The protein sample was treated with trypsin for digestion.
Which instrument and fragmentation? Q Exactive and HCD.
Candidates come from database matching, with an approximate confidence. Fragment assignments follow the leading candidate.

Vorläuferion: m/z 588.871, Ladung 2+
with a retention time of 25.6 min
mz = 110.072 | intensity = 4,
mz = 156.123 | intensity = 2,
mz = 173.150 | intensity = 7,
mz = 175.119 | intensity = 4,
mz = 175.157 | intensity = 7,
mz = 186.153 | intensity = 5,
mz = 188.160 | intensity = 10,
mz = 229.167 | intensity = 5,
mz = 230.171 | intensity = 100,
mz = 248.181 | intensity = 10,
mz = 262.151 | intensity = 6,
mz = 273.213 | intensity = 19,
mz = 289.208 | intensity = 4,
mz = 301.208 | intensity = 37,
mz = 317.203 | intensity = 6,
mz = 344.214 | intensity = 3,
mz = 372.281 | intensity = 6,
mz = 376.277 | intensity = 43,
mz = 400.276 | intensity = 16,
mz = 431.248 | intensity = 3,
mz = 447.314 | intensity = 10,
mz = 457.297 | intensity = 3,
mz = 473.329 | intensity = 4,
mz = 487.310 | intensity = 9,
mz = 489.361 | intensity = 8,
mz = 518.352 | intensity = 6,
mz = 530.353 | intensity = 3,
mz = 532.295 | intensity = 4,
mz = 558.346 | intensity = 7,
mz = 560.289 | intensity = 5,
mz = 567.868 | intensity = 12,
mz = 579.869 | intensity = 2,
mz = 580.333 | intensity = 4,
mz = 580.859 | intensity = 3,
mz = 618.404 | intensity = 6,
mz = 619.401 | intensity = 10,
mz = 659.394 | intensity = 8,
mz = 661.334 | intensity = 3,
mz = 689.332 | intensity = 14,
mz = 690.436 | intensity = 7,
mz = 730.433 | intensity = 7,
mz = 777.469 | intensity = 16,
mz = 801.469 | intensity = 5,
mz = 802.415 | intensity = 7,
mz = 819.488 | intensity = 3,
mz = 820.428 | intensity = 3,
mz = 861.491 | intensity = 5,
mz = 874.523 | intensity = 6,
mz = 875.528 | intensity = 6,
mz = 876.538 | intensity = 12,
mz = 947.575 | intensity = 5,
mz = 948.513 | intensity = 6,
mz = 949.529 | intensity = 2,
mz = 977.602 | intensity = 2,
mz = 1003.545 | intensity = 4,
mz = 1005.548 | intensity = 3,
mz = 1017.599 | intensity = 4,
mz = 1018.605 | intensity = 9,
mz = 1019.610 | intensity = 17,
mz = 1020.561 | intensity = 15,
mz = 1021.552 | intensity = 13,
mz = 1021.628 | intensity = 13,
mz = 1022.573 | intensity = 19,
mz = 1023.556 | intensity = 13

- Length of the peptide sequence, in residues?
  A total of 8 residues.

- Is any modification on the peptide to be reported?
  Yes, namely a TMT 6/10/11-plex tag on the N-terminus and a TMT 6/10/11-plex tag on K8.

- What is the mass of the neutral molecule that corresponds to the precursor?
  Take the m/z, subtract 1.00728, multiply what remains by 2, and you get 1175.727 Da.

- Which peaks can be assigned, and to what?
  {"376.277": "y1", "447.314": "y2", "518.352": "y3", "619.401": "y4", "690.436": "y5", "777.469": "y6", "876.538": "y7", "301.208": "b1", "400.276": "b2", "487.310": "b3", "558.346": "b4", "659.394": "b5", "730.433": "b6", "801.469": "b7", "273.213": "a1", "372.281": "a2", "530.353": "a4", "579.869": "precursor-H2O++", "230.171": "intact tag"}

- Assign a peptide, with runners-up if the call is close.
  #1 [TMT6plex]-AVSATAAK[TMT6plex], very strong

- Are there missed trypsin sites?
  It has none.

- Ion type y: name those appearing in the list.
  y1, y2, y3, y4, y5, y6 and y7.

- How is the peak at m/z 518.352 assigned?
  That's y3 at m/z 518.352, in other words the last 3 residues (AAK), charge 1+.